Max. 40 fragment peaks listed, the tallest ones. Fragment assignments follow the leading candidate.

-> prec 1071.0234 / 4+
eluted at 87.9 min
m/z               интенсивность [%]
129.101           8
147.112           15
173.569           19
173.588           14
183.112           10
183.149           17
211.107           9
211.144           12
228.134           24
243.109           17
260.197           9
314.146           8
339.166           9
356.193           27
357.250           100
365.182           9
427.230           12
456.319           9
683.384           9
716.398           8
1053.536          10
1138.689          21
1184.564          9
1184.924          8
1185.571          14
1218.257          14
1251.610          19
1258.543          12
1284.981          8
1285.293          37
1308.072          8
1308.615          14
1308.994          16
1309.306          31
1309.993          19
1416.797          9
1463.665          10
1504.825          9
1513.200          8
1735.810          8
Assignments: y_1 +K (147.112); y_2 +L (260.197); y_3 +P (357.250); y_4 +V (456.319); y_6 +EM (716.398); y_10 (1138.689); y_12 +FM (1416.797); y_36^3 (1309.306); b_2 +LN (228.134); b_3 +Q (356.193); b_4 +A (427.230); y_1-H2O (129.101); b_2-NH3 (211.107); b_3-NH3 (339.166); int(PI-CO) (183.149); int(PI) (211.144); int(NQ) (243.109); int(NQA) (314.146); int(PIVLEM) (683.384)
Interpretation: LNQATVTSNRPGLFYGQCSEICGSNHSFMPIVLEMVPLK, probability 90%
Calculated mass: 4280.0891 Da; Intensity explained: 56%; Backbone bonds with an ion: 10 of 38; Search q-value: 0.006; Order taken from the database: L1-N2, T5-S27, F28-M29, P30-L33, E34-M35

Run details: Sample from Mus musculus. Conditions of this sample: material: lacrimal gland; strain: BALB/c; health: healthy control; time: 38 weeks of age; extract: urea lysate, S-Trap tryptic digest. Protease: trypsin. The fragmentation method was HCD, and the measurements were made on Orbitrap Fusion ETD.